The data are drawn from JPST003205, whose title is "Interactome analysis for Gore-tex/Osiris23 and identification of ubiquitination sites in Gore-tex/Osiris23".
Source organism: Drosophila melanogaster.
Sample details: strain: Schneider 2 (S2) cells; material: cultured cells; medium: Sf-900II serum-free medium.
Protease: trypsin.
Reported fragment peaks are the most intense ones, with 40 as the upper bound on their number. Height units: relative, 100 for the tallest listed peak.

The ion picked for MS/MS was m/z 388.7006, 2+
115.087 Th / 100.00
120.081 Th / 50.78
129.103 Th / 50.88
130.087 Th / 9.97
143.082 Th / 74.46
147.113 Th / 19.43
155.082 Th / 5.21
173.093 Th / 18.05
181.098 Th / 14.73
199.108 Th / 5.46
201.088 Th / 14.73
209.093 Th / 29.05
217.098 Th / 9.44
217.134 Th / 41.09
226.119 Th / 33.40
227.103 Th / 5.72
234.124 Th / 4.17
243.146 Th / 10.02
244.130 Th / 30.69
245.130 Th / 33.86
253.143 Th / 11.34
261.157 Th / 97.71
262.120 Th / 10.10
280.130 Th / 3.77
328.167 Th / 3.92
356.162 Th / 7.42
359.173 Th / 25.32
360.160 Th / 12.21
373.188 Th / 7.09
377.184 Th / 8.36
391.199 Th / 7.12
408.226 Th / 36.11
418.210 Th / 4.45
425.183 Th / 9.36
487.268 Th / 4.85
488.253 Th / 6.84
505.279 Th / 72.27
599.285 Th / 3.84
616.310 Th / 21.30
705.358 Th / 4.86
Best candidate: AAEPFNK (confident)
Monoisotopic mass: 775.3865 Da
Protein: Large ribosomal subunit protein uL13 (RpL13A, Q9VNE9)
Protein positions: 190-196
Taxon: Drosophila melanogaster
Measured neutral mass: 775.387 Da
Order not shown by the fragments: none
Ion assignments:
115.087 Th / 100.00 "a2"
120.081 Th / 50.78 "immonium F"
129.103 Th / 50.88 "y1-18"
130.087 Th / 9.97 "y1-17"
143.082 Th / 74.46 "b2"
147.113 Th / 19.43 "y1"
155.082 Th / 5.21 "?"
173.093 Th / 18.05 "internal AE-28"
181.098 Th / 14.73 "?"
199.108 Th / 5.46 "internal EP-28"
201.088 Th / 14.73 "internal AE"
209.093 Th / 29.05 "internal EP-18"
217.098 Th / 9.44 "?"
217.134 Th / 41.09 "internal PF-28"
226.119 Th / 33.40 "?"
227.103 Th / 5.72 "internal EP"
234.124 Th / 4.17 "internal FN-28"
243.146 Th / 10.02 "y2-18"
244.130 Th / 30.69 "a3"
245.130 Th / 33.86 "internal PF"
253.143 Th / 11.34 "y4^2"
261.157 Th / 97.71 "y2"
262.120 Th / 10.10 "internal FN"
280.130 Th / 3.77 "?"
328.167 Th / 3.92 "?"
356.162 Th / 7.42 "?"
359.173 Th / 25.32 "internal PFN"
360.160 Th / 12.21 "?"
373.188 Th / 7.09 "?"
377.184 Th / 8.36 "?"
391.199 Th / 7.12 "y3-17"
408.226 Th / 36.11 "y3"
418.210 Th / 4.45 "?"
425.183 Th / 9.36 "?"
487.268 Th / 4.85 "y4-18"
488.253 Th / 6.84 "y4-17"
505.279 Th / 72.27 "y4"
599.285 Th / 3.84 "?"
616.310 Th / 21.30 "y5-18"
705.358 Th / 4.86 "y6"